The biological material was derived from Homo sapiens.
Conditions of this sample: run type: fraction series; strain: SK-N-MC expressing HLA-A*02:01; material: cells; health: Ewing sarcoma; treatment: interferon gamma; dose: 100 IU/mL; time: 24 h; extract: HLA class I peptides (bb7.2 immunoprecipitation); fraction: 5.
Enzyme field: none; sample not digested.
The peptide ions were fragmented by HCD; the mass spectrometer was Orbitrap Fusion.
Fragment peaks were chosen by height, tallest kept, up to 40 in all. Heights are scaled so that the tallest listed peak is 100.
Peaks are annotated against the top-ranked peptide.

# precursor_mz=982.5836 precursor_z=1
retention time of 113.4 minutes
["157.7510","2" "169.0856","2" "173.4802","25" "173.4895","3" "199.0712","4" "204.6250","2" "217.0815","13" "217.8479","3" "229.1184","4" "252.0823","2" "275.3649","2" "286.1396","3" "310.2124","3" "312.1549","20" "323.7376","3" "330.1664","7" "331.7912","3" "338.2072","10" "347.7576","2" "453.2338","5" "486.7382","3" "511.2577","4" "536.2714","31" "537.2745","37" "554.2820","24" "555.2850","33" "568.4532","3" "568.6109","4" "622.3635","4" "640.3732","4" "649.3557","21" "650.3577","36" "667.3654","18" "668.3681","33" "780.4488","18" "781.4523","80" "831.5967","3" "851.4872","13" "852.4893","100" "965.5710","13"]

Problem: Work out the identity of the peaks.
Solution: b3 at 338.2072 | b4 at 453.2338 | b5 at 554.2820 | b6 at 667.3654 | b7 at 780.4488 | b8 at 851.4872 | b5-H2O at 536.2714 | b6-H2O at 649.3557 | a3 at 310.2124 | internal LDT-H2O at 312.1549 | internal LDT at 330.1664

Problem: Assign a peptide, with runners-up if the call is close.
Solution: [-17.0265]-QLLDTLLAI
Est. probability: 0.99
Runners-up: none

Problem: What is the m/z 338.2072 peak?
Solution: At m/z 338.2072 the ion is b3, which denotes the first 3 residues (QLL), charge 1+.

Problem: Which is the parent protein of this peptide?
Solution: Integrator complex subunit 4 (INTS4, Q96HW7), residues 129 to 137.

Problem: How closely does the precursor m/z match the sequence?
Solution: The mass error is +1.7 ppm, as the calculated m/z is 982.5819.

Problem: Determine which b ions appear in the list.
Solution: b3, b4, b5, b6, b7 and b8.